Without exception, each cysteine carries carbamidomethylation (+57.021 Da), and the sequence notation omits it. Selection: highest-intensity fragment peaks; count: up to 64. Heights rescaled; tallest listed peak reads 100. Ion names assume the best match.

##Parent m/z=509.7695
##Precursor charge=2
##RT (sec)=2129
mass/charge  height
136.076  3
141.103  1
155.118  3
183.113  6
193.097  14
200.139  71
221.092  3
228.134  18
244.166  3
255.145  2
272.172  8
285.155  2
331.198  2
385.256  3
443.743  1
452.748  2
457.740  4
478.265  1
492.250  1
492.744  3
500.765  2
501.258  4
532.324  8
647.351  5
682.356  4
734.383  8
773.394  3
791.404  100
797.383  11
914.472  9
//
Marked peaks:
| m/z | ion |
|---|---|
| 272.172 | y2 |
| 385.256 | y3 |
| 532.324 | y4 |
| 647.351 | y5 |
| 734.383 | y6 |
| 791.404 | y7 |
| 452.748 | y8²⁺ |
| 228.134 | b2 |
| 285.155 | b3 |
| 255.145 | y2-NH3 |
| 773.394 | y7-H2O |
| 443.743 | y8-H2O²⁺ |
| 200.139 | a2 |
| 500.765 | prec-H2O²⁺ |
| 501.258 | prec-NH3²⁺ |
Candidate: NIGSDFIPR
Probability: 99%
Modifications: none; Precursor error: +0.1 ppm; Share of listed intensity explained: 78%

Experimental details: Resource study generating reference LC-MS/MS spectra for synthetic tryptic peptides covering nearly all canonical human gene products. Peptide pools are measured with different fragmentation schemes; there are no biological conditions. Sample conditions: run type: standard. Tandem mass spectra were obtained by HCD. Origin: chemical peptide synthesis.